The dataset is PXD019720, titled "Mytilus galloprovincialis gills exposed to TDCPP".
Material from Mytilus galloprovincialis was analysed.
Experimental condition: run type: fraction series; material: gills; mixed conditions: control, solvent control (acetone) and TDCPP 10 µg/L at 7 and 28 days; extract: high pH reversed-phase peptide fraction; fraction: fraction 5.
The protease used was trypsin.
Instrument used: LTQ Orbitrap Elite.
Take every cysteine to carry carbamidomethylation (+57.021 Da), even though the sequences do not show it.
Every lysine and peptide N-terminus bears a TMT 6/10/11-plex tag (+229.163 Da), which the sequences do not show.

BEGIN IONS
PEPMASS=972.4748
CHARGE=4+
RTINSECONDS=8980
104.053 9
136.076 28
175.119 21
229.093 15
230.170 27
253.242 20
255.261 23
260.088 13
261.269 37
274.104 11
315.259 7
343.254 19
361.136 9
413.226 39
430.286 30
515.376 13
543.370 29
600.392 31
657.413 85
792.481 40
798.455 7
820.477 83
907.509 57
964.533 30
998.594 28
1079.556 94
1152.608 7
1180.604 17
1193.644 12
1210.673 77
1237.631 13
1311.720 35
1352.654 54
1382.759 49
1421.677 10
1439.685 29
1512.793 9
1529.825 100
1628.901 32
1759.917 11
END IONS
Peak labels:
mz,ion
175.119,y1 +R
413.226,y3 +TH
998.594,y6 +KLD
1210.673,y8 +PD
1311.720,y9 +T
1382.759,y10 +A
1529.825,y11 +F
1628.901,y12 +V
343.254,b1 +L
430.286,b2 +S
543.370,b3 +I
600.392,b4 +G
657.413,b5 +G
820.477,b6 +Y
907.509,b7 +S
964.533,b8 +G
1079.556,b9 +D
1180.604,b10 +T
1237.631,b11 +G
1352.654,b12 +D
1439.685,b13 +S
1193.644,y8-17
1512.793,y11-17
1421.677,b13-18
315.259,a1
515.376,a3
792.481,a6
1152.608,a10
229.093,internal-NN
260.088,internal-SGD
274.104,internal-GDT
361.136,internal-SGDT
798.455,internal-PDKLD
104.053,imm M
136.076,imm Y
230.170,cleaved tag
Match: LSIGGYSGDTGDSMSQNNNMVFATPDKLDTHR (high)
Modified residues: only the fixed ones
Formula: C158[13C]8H262N44[15N]2O57S2
Theoretical neutral mass: 3885.8667 Da
Precursor error: +0.9 ppm
Explained intensity: 93%
Cleavages seen: 21 of 31
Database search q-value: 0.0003
Order not fixed by the main ion series: M14-M20, P25-D26, K27-D29, T30-H31